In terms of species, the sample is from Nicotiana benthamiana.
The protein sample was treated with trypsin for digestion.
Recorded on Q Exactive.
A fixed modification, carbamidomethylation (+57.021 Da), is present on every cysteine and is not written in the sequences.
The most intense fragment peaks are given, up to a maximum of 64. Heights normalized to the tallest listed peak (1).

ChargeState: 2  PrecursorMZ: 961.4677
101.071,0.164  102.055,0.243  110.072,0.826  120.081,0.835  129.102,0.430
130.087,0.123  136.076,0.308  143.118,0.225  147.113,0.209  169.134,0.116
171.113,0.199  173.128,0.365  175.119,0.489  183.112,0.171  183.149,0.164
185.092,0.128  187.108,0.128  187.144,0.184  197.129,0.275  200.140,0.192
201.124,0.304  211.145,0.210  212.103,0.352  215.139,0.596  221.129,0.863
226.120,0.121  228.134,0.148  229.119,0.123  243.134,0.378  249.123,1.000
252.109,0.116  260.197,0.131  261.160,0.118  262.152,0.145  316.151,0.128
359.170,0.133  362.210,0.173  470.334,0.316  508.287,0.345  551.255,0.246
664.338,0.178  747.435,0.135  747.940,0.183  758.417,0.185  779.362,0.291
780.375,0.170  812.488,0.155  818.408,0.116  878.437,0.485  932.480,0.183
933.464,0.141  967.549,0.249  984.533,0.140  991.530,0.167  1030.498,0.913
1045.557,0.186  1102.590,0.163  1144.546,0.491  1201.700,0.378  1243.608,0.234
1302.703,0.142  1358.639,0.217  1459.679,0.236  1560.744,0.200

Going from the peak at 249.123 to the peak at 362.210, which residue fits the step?
gap=113.087; residue=leucine or isoleucine (L/I); residue mass=113.084

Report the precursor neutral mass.
Evaluating 2 × (m/z − 1.00728) gives 1920.921 Da.

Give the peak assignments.
immonium F: 120.081
immonium Y: 136.076
y1: 175.119
a2: 221.129
b2: 249.123
int(TDV): 316.151
b3: 362.210
y4: 508.287
y8: 1030.498
y9: 1144.546
y10: 1243.608
y11: 1358.639
y12: 1459.679
y13: 1560.744

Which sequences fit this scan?
TFITTDVNPYFDSFVR [high, 99%]

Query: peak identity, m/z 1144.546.
That's y9 at m/z 1144.546, in other words the last 9 residues (NPYFDSFVR), charge 1+.

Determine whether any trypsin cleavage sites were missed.
No site was missed.

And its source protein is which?
leucine--tRNA ligase (LOC104232788, A0A1U7X3U9, Nicotiana sylvestris), residues 210 to 225; it is shared, with other genes numbering 1.

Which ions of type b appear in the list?
b2 and b3.